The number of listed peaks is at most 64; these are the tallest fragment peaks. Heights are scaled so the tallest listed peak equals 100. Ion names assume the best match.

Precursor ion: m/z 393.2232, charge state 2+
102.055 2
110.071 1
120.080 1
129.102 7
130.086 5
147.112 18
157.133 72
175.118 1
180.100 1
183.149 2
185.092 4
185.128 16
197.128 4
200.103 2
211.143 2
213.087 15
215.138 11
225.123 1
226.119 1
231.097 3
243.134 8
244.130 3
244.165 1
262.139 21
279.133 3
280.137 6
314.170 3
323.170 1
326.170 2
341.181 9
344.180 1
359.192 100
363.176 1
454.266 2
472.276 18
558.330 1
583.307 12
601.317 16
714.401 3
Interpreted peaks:
m/z 102.06: immonium E
m/z 129.10: y(1)-H2O+
m/z 130.09: y(1)-NH3+
m/z 147.11: y(1)+
m/z 157.13: a(2)+
m/z 183.15: int LP-CO
m/z 185.13: b(2)+
m/z 211.14: int LP
m/z 215.14: int IE-CO
m/z 225.12: int IE-H2O
m/z 243.13: int IE
m/z 244.17: y(2)+
m/z 314.17: b(3)+
m/z 326.17: int DLP
m/z 454.27: y(4)-H2O+
m/z 472.28: y(4)+
m/z 583.31: y(5)-H2O+
m/z 601.32: y(5)+
m/z 714.40: y(6)+
Best candidate: AIEDLPK (50%); ALEDLPK (50%)

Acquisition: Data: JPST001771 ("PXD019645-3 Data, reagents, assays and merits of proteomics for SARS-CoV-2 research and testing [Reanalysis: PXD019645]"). The sample: material: cells. Cleavage enzyme: trypsin. Mass spectrometer used: Orbitrap Fusion Lumos.